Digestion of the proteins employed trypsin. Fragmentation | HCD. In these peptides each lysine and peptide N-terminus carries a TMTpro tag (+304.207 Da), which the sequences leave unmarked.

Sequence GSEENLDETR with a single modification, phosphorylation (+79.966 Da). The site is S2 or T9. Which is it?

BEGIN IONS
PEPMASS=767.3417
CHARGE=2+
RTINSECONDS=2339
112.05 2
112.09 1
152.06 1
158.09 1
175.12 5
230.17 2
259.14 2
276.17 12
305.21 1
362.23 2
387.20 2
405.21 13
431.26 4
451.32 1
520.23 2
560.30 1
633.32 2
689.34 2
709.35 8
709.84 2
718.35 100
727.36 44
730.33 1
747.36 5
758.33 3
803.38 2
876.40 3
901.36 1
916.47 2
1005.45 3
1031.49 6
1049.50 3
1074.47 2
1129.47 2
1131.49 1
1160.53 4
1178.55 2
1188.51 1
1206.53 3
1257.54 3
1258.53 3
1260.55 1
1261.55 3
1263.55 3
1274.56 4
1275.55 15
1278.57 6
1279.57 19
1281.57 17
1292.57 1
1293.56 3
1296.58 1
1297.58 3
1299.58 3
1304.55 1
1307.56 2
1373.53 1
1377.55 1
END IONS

GS(ph)EENLDETR, with S2 as the site. Ion(s) y2 at 276.17, y3 at 405.21 and y6 at 747.36: match for S2, no match for T9.

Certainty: confident
Peak identities: 112.09 immonium R-NH3, 158.09 y1-NH3, 175.12 y1, 259.14 y2-NH3, 276.17 y2, 305.21 intact tag, 362.23 b1, 387.20 y3-H2O, 405.21 y3, 431.26 b2-H3PO4, 520.23 y4, 560.30 b3-H3PO4, 633.32 y5, 689.34 b4-H3PO4, 718.35 prec-H3PO4++, 730.33 y6-NH3, 747.36 y6, 758.33 prec-H2O++, 803.38 b5-H3PO4, 876.40 y7, 901.36 b5, 916.47 b6-H3PO4, 1005.45 y8, 1031.49 b7-H3PO4, 1074.47 y9-H3PO4, 1129.47 b7, 1160.53 b8-H3PO4